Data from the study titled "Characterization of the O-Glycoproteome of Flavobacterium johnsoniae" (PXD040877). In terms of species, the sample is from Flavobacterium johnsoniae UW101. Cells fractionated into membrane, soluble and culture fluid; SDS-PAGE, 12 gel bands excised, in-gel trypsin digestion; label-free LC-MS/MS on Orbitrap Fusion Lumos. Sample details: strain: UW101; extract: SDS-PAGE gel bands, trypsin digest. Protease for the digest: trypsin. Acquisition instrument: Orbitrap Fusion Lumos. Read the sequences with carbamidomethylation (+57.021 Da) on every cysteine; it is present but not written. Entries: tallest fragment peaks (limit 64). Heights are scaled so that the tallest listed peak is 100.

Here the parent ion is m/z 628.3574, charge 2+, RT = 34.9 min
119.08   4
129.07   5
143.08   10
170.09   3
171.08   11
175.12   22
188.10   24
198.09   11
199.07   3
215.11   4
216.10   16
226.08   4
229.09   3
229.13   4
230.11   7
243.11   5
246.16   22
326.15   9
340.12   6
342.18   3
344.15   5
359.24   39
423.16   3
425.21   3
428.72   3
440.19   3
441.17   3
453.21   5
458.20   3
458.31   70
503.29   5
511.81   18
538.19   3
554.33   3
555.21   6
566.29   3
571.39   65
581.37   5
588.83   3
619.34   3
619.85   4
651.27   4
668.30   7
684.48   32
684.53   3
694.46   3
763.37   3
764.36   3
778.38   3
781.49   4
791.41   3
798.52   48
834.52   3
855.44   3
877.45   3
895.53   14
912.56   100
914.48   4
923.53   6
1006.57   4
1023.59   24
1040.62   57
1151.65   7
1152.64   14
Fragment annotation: [(175.12, "y1 +R"), (246.16, "y2 +A"), (359.24, "y3 +L"), (458.31, "y4 +V"), (571.39, "y5 +I"), (684.48, "y6 +L"), (798.52, "y7 +N"), (912.56, "y8 +N"), (1040.62, "y9 +Q"), (216.10, "b2 +NT"), (344.15, "b3 +Q"), (458.20, "b4 +N"), (229.13, "y2-NH3"), (781.49, "y7-NH3"), (895.53, "y8-NH3"), (1023.59, "y9-NH3"), (198.09, "b2-H2O"), (199.07, "b2-NH3"), (326.15, "b3-H2O"), (440.19, "b4-H2O"), (441.17, "b4-NH3"), (555.21, "b5-NH3"), (668.30, "b6-NH3"), (188.10, "a2"), (619.85, "parent-NH3^2+"), (215.11, "internal QN-CO"), (229.09, "internal NN"), (230.11, "internal TQ"), (243.11, "internal QN"), (342.18, "internal NNL")]
Possible identities:
1) NTQNNLIVLAR 99%
Modifications: none; Intensity explained: 79%; Bonds covered: 9 of 10; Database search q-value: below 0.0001; Protein match: Lipoprotein (Fjoh_4478, A5FBE8); Species: Flavobacterium johnsoniae; Measured neutral mass: 1254.700 Da; Residues the ladder does not order: N1-T2